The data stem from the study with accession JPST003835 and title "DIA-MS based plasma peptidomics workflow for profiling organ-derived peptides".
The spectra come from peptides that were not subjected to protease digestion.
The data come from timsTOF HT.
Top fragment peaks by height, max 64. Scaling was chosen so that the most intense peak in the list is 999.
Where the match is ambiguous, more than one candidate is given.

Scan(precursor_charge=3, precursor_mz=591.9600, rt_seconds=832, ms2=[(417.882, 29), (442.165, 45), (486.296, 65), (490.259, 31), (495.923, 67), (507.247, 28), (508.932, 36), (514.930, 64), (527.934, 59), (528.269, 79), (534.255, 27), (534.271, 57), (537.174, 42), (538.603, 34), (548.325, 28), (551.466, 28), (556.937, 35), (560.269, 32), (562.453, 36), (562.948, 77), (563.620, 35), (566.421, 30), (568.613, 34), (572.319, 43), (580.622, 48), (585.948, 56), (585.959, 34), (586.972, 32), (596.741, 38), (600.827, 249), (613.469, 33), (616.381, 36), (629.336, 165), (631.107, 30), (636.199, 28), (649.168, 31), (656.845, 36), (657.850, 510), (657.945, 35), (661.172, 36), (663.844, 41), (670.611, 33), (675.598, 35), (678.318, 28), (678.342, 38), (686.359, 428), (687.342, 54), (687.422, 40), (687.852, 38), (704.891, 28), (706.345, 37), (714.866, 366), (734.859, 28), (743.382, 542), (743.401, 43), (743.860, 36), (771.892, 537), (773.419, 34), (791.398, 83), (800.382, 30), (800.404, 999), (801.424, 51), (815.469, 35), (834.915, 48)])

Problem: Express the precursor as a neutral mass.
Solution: 1772.858 Da, where the mass equals 3 times (m/z − 1.00728).

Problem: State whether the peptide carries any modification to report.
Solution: None.

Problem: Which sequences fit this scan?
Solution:
* SSGGGGGGGGGDRGAAGASRLL | 0.99

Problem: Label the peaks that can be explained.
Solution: b7-H2O = 442.17, y10^2 = 486.30, y19^3 = 514.93, y21^3 = 562.95, y12^2 = 572.32, precursor-H2O^3 = 585.96, y13^2 = 600.83, y6 = 616.38, y14^2 = 629.34, y15^2 = 657.85, y16^2 = 686.36, y7 = 687.42, y17^2 = 714.87, y18-NH3^2 = 734.86, y18^2 = 743.38, y19^2 = 771.89, y20-H2O^2 = 791.40, y20^2 = 800.40, y9 = 815.47, y21-H2O^2 = 834.92